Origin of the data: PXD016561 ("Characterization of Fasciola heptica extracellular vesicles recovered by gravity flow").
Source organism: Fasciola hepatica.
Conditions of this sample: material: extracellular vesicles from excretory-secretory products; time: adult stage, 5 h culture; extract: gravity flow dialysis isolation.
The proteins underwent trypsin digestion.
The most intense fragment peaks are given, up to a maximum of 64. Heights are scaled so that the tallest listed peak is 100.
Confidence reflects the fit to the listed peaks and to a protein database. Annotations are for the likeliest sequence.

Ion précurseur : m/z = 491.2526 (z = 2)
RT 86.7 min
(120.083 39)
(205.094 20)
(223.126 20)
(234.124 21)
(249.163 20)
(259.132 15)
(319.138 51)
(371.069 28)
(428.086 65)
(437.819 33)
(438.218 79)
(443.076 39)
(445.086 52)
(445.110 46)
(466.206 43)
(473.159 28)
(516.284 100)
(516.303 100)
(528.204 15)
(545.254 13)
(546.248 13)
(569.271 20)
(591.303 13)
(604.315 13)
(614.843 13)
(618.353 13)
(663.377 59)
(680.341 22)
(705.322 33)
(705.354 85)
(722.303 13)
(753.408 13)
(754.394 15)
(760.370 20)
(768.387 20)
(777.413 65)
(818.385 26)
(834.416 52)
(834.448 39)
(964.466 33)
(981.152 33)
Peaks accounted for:
m/z 120.083: immonium F
m/z 205.094: b2
m/z 319.138: b3
m/z 466.206: b4
m/z 516.303: y4
m/z 545.254: b5-H2O
m/z 663.377: y5
m/z 760.370: y6-NH3
m/z 777.413: y6
m/z 834.416: y7
Peptide: FGNFPIMR 0.90
PTMs: none
Molecular formula: C46H68N12O10S
Calculated mass: 980.4902 Da
Precursor error: +0.4 ppm
Matched intensity: 32%
Cleavages seen: 4 of 7
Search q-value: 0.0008
Protein: Sodium-coupled neutral amino acid transporter 9 (D915_001928, A0A4E0RKW8)
Protein positions: 134-141
Species: Fasciola hepatica
Order not fixed by the main ion series: P5-R8